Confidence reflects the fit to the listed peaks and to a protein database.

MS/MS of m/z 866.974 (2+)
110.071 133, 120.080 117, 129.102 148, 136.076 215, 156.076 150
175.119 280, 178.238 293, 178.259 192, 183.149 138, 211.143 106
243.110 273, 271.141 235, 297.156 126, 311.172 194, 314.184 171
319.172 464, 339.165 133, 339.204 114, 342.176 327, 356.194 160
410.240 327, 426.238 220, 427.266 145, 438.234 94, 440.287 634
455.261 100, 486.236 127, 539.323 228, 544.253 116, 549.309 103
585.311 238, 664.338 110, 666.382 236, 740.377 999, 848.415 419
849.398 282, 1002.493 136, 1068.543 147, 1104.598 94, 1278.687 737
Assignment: VGNALPLSQIPVGTMVH
Estimated confidence: strong, 90%
Not ruled out: none in contention
Calculated mass: 1731.9342 Da; Explained intensity: 44%; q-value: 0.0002; Organism: Moorella thermoacetica; Neutral mass: 1731.933 Da; Specificity: one end was not made by the enzyme
Marked peaks:
110.071 133 = H immonium, 120.080 117 = none, 129.102 148 = a2, 136.076 215 = none, 156.076 150 = y1
175.119 280 = none, 178.238 293 = none, 178.259 192 = none, 183.149 138 = none, 211.143 106 = none
243.110 273 = int(GNA), 271.141 235 = b3, 297.156 126 = none, 311.172 194 = none, 314.184 171 = a4
319.172 464 = none, 339.165 133 = none, 339.204 114 = int(QIP), 342.176 327 = b4, 356.194 160 = int(GNAL)
410.240 327 = none, 426.238 220 = none, 427.266 145 = a5, 438.234 94 = b5-NH3, 440.287 634 = none
455.261 100 = b5, 486.236 127 = int(PVGTM), 539.323 228 = none, 544.253 116 = y5, 549.309 103 = none
585.311 238 = none, 664.338 110 = none, 666.382 236 = none, 740.377 999 = y7, 848.415 419 = none
849.398 282 = none, 1002.493 136 = none, 1068.543 147 = y10, 1104.598 94 = none, 1278.687 737 = y12

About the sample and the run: Sample origin: Moorella thermoacetica ATCC 39073. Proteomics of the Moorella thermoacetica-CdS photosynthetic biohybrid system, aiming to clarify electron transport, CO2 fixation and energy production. Proteins extracted with 1% SDS and 8 M urea, sonicated, trypsin digested, C18 spin column cleanup; EASY-nano-LC 1200 coupled to Orbitrap Fusion Lumos, DDA, label-free. Recorded for this sample: strain: ATCC 39073. Digestion was done with trypsin. The mass spectrometer used was Orbitrap Fusion Lumos, with HCD as the fragmentation method.